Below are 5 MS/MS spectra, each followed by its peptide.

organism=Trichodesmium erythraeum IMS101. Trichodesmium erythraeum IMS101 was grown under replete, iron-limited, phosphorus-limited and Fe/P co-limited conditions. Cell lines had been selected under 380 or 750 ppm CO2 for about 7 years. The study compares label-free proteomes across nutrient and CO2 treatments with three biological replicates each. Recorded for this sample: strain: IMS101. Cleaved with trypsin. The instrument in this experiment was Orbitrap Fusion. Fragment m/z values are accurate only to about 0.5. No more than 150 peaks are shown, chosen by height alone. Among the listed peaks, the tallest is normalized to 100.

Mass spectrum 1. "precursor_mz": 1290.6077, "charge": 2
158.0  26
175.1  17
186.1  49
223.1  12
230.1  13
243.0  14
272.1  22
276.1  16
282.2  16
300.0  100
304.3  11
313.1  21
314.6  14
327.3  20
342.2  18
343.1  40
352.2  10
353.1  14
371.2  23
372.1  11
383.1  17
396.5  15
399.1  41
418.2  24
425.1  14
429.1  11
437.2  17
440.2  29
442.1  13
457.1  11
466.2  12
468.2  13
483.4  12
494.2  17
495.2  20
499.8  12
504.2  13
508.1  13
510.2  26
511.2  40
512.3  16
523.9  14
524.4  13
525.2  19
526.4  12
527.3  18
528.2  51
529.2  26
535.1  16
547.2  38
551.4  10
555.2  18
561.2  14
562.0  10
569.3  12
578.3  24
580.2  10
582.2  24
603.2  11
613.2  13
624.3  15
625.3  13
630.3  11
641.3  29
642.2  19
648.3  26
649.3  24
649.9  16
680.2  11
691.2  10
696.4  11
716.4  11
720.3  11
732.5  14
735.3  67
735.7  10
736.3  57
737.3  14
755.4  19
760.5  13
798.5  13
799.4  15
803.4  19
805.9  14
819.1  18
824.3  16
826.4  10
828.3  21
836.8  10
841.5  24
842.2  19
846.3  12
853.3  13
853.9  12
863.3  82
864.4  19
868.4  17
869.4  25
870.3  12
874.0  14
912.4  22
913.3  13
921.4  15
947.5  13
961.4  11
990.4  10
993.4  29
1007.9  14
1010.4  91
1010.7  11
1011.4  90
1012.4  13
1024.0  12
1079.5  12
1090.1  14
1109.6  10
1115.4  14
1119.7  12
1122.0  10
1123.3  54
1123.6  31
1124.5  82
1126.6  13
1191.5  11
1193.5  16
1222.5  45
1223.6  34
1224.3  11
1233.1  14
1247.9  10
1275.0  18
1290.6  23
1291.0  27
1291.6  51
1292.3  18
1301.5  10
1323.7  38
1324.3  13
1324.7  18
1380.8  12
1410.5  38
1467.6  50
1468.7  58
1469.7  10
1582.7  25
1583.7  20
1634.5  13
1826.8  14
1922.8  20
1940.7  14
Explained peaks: 175.1 [y1] | 418.2 [y3] | 547.2 [y4] | 648.3 [y5] | 735.3 [y6] | 863.3 [y7] | 1010.4 [y8] | 1123.6 [y9] | 1222.5 [y10] | 1323.7 [y11] | 1410.5 [y12] | 1467.6 [y13] | 1582.7 [y14] | 1826.8 [y16] | 186.1 [b2] | 300.0 [b3] | 399.1 [b4] | 528.2 [b5] | 641.3 [b6] | 869.4 [b8] | 846.3 [y7-17] | 993.4 [y8-17] | 1922.8 [y17-17] | 282.2 [b3-18] | 510.2 [b5-18] | 511.2 [b5-17] | 624.3 [b6-17] | 371.2 [a4] | 613.2 [a6] | 841.5 [a8] | 158.0 [a2 or y1-17] | 272.1 [a3 or y2-17] | 512.3 [b5-17 M+1] | 864.4 [y7 M+1] | 870.3 [b8 M+1] | 1223.6 [y10 M+1] | 1583.7 [y14 M+1]
Candidates, best first:
#1 NANVEILDEDGSTVLFQSTEENR (confident, 99%)
Calculated mass: 2579.1987 Da
Precursor mass error: +0.8 ppm
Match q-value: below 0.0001
Stretches of unproven order: N1-A2, E21-N22

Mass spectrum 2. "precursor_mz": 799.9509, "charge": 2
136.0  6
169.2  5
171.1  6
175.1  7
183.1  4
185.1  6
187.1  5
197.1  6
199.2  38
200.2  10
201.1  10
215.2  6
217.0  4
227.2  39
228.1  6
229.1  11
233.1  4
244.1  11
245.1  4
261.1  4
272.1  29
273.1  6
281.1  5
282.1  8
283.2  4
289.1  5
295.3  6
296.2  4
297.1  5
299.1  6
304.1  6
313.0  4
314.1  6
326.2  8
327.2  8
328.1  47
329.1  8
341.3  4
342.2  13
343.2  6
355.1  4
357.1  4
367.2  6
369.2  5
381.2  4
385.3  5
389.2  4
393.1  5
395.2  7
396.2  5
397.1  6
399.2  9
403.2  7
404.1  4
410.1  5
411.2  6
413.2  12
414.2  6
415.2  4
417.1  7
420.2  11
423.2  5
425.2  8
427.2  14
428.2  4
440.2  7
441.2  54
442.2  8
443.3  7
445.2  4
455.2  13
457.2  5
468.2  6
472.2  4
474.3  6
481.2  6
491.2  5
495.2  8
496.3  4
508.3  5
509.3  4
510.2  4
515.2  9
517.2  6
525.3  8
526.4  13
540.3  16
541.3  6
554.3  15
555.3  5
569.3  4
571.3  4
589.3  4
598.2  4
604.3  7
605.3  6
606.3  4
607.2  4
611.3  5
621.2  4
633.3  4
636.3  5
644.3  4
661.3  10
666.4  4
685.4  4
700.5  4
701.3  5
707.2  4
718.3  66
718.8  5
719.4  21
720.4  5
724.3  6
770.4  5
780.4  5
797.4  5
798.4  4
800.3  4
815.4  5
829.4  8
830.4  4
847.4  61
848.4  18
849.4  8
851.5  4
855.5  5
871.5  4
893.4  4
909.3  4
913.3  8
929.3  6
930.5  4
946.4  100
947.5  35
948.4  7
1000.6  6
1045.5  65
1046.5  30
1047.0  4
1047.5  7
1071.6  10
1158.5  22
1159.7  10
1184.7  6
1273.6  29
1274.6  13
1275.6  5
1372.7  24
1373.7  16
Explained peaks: 175.1 [y1] | 420.2 [y3] | 491.2 [y4] | 604.3 [y5] | 661.3 [y6] | 718.3 [y7] | 847.4 [y8] | 946.4 [y9] | 1045.5 [y10] | 1158.5 [y11] | 1273.6 [y12] | 1372.7 [y13] | 227.2 [b2] | 326.2 [b3] | 441.2 [b4] | 554.3 [b5] | 289.1 [y2-17] | 403.2 [y3-17] | 701.3 [y7-17] | 829.4 [y8-18] | 423.2 [b4-18] | 199.2 [a2] | 413.2 [a4] | 526.4 [a5] | 442.2 [b4 M+1] | 555.3 [b5 M+1] | 848.4 [y8 M+1] | 947.5 [y9 M+1] | 1046.5 [y10 M+1] | 1159.7 [y11 M+1] | 1274.6 [y12 M+1] | 1373.7 [y13 M+1]
Candidates, best first:
#1 LIVDLVVEGGLANMR (confident, 99%)
Calculated mass: 1597.8862 Da
Precursor mass error: +0.7 ppm
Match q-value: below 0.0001
Stretches of unproven order: N13-M14

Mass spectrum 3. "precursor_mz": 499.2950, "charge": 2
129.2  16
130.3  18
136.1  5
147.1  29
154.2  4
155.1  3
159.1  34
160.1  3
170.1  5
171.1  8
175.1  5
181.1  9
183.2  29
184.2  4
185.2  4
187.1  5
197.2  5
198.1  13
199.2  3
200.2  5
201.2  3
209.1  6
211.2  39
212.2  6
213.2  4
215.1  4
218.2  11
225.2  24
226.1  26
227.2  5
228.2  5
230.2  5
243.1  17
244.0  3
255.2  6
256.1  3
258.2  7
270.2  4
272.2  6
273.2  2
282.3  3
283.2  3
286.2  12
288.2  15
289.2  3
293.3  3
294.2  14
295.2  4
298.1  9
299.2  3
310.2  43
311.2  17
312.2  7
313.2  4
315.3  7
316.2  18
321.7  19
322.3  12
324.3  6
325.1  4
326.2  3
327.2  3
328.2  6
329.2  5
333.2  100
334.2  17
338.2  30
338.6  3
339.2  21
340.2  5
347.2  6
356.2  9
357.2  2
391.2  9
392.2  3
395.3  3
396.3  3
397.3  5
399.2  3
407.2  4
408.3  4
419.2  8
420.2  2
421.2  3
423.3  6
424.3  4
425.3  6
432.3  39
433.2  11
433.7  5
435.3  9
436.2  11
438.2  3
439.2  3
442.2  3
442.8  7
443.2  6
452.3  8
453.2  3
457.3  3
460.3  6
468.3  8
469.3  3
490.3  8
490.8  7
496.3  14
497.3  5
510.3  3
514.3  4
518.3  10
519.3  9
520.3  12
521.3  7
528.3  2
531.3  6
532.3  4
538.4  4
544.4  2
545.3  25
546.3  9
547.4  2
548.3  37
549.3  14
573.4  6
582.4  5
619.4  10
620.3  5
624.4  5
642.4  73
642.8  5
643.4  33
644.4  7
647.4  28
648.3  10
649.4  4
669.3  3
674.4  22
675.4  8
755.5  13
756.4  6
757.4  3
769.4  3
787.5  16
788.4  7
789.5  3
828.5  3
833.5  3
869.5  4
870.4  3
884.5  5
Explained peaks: 147.1 [y1] | 333.2 [y2] | 432.3 [y3] | 545.3 [y4] | 642.4 [y5] | 321.7 [y5^2] | 755.5 [y6] | 243.1 [b2] | 356.2 [b3] | 129.2 [y1-18] | 316.2 [y2-17] | 225.2 [b2-18] | 226.1 [b2-17] | 338.2 [b3-18] | 436.2 [b4-17] | 548.3 [b5-18] | 647.4 [b6-18] | 833.5 [b7-18] | 215.1 [a2] | 328.2 [a3] | 435.3 [b4-18 or y7^2] | 490.3 [prec-18^2] | 159.1 [imm. W] | 357.2 [b3 M+1] | 433.2 [y3 M+1] | 546.3 [y4 M+1] | 648.3 [b6-18 M+1] | 756.4 [y6 M+1]
Candidates, best first:
#1 QNLPLVWK (confident, 99%)
Calculated mass: 996.5757 Da
Precursor mass error: -0.2 ppm
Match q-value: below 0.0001
Stretches of unproven order: Q1-N2

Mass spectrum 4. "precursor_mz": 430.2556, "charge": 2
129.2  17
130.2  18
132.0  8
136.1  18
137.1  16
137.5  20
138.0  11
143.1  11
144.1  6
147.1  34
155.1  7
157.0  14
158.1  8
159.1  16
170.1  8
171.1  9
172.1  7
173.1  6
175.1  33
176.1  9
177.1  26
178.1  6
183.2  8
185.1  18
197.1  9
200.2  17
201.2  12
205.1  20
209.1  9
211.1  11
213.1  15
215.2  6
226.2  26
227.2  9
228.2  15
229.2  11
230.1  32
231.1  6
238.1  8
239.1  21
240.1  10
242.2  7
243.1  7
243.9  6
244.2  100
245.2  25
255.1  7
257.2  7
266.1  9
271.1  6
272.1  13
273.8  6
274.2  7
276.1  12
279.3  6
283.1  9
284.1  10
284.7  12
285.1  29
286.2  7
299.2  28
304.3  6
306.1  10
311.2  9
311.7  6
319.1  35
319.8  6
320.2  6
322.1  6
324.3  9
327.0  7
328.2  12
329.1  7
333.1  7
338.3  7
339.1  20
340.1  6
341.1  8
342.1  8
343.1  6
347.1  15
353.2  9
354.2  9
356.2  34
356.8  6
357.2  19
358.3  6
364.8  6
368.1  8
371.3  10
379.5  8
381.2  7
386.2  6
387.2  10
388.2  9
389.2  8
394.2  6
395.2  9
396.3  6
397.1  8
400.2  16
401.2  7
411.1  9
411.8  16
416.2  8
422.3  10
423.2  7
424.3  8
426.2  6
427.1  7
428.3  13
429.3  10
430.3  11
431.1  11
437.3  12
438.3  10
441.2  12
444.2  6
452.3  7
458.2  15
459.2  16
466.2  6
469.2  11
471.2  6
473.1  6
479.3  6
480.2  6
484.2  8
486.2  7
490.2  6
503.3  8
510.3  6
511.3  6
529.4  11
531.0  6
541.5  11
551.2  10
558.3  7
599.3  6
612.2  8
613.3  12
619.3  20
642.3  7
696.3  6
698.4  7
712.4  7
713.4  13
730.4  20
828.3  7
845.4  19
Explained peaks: 147.1 [y1] | 244.2 [y2] | 357.2 [y3] | 712.4 [y7] | 205.1 [b2] | 319.1 [b3] | 503.3 [b5] | 713.4 [b7] | 486.2 [b5-17] | 599.3 [b6-17] | 696.3 [b7-17] | 177.1 [a2] | 358.3 [y3 M+1]
Candidates, best first:
#1 FGNIAIPK (confident, 99%)
Calculated mass: 858.4963 Da
Precursor mass error: +0.4 ppm
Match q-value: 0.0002
Stretches of unproven order: I4-A5

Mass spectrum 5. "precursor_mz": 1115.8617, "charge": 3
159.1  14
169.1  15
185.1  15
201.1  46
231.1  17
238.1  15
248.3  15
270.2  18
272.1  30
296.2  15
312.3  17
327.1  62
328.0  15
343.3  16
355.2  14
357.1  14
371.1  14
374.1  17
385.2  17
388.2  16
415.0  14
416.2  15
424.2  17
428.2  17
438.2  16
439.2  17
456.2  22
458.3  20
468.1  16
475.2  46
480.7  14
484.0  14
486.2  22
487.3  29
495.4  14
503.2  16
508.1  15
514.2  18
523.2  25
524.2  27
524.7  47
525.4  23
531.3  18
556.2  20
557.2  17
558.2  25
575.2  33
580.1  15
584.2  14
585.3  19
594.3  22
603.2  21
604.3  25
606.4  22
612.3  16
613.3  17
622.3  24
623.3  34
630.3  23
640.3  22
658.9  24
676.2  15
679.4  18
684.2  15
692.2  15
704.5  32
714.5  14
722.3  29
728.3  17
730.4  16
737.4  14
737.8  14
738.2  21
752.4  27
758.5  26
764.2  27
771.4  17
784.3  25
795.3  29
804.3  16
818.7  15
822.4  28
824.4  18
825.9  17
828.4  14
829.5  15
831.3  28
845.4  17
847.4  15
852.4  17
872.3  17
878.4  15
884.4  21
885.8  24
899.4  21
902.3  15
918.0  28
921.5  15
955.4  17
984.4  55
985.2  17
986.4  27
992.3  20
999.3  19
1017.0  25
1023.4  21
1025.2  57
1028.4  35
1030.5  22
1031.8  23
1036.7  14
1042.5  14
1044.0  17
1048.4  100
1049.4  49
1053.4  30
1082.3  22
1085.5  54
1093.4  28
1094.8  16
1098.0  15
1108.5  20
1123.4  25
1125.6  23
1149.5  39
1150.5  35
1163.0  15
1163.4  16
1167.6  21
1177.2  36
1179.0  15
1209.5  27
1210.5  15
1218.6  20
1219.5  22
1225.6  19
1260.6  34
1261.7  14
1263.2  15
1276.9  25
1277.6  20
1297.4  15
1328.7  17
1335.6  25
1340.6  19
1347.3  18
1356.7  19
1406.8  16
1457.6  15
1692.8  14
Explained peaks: 248.3 [y2] | 475.2 [y4] | 604.3 [y5] | 822.4 [y7] | 1048.4 [y9] | 524.7 [y9^2] | 1149.5 [y10] | 1277.6 [y11] | 185.1 [b2] | 385.2 [b4] | 456.2 [b5] | 603.2 [b6] | 1125.6 [b11] | 1030.5 [y9-18] | 585.3 [b6-18] | 1108.5 [b11-17] | 238.1 [b3-18 or y4^2] | 575.2 [y10^2 or a6] | 1049.4 [y9 M+1] | 1150.5 [y10 M+1]
Candidates, best first:
#1 ALAEAFPNDPVVGEEDATELQTPEM(+15.99)AENLTK (probable, 90%)
Calculated mass: 3344.5606 Da
Precursor mass error: +0.8 ppm
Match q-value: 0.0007
Stretches of unproven order: A1-L2, A3-E4, P7-V11, V12-L20, P23-E24, M25-A26, N28-L29, T30-K31